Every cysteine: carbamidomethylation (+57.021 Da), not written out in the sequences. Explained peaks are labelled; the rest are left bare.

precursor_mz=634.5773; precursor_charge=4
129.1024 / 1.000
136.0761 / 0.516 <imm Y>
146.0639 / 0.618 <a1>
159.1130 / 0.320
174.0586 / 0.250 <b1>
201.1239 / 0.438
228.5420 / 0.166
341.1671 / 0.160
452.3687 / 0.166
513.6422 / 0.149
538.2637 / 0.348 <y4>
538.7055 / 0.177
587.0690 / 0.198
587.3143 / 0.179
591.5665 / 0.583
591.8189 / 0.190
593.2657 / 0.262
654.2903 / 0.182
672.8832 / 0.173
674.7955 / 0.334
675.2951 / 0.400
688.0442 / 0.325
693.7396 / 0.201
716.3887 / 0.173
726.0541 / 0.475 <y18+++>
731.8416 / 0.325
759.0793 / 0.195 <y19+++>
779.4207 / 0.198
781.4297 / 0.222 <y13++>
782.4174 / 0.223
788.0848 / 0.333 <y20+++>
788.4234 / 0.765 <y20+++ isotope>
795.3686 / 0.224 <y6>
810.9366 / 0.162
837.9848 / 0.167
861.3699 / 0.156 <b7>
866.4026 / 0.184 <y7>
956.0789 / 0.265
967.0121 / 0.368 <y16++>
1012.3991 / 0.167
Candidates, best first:
#1 (ac)-MSVDKEELVQRAKLAEQAERY - probable
PTMs: acetylation on the N-terminus; Chemical formula: C108H179N31O37S; Precursor error: +0.1 ppm; Matched intensity: 39%; Backbone bonds with an ion: 9 of 20; Source protein: 14-3-3 protein zeta (LOC113496323, A0A7E5VT04); Organism: Trichoplusia ni; Measured neutral mass: 2534.280 Da; Order not fixed by the main ion series: D4-K5, V9-L14, E16-Q17, A18-Y21

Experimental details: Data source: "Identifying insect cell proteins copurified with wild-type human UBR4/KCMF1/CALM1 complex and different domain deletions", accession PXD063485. The sample under study is from Trichoplusia ni. Conditions of this sample: strain: High Five cells; material: purified recombinant human UBR4/KCMF1/CALM1 complex with copurified insect proteins; extract: HisTrap affinity and size-exclusion purification. Cleaved with Asp-N. Acquisition details: instrument Orbitrap Exploris 480, fragmentation HCD.